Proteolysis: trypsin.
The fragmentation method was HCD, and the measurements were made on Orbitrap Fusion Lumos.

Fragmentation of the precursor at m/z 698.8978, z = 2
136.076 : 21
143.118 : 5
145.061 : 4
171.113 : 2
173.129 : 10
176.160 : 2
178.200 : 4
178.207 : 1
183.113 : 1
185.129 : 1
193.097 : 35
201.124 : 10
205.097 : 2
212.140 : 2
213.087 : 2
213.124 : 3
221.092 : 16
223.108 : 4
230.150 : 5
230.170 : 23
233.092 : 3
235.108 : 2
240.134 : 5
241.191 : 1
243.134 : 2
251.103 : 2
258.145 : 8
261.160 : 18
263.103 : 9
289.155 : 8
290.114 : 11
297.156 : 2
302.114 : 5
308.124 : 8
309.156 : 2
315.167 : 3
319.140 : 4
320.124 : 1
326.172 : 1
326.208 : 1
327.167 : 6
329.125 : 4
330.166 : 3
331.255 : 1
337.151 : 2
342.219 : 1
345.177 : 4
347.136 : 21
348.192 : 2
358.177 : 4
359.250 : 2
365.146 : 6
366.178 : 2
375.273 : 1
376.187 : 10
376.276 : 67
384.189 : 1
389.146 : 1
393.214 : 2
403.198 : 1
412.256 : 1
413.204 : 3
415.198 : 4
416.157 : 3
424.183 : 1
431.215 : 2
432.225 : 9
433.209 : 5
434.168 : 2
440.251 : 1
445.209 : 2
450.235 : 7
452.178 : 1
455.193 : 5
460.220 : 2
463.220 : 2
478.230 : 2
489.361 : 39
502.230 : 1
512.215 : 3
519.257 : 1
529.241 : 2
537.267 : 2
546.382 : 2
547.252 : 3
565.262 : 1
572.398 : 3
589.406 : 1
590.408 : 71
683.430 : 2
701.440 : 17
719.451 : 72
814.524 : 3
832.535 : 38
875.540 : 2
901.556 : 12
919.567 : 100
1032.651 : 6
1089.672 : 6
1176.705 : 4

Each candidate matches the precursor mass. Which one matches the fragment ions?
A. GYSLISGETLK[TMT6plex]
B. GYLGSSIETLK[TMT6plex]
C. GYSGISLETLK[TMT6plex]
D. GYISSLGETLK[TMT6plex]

The answer is C. The b and y ion matches total 8 for A, 10 for B, 14 for C and 6 for D.

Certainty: 0.99
Peak assignments: 376.276 y1, 489.361 y2, 590.408 y3, 719.451 y4, 832.535 y5, 919.567 y6, 1032.651 y7, 1089.672 y8, 1176.705 y9, 221.092 b2, 308.124 b3, 365.146 b4, 478.230 b5, 565.262 b6, 359.250 y1-NH3, 572.398 y3-H2O, 701.440 y4-H2O, 814.524 y5-H2O, 901.556 y6-H2O, 290.114 b3-H2O, 347.136 b4-H2O, 460.220 b5-H2O, 547.252 b6-H2O, 193.097 a2, 337.151 a4, 450.235 a5, 537.267 a6, 143.118 int GI-CO, 145.061 int SG, 171.113 int GI, 173.129 int IS-CO, 183.113 int IS-H2O, 201.124 int IS, 223.108 int YS-CO, 233.092 int YS-H2O, 240.134 int SGI-H2O, 243.134 int LE, 251.103 int YS, 258.145 int SGI, 330.166 int SLE, 345.177 int SGIS, 431.215 int SLET, 136.076 Imm-Y, 230.170 whole tag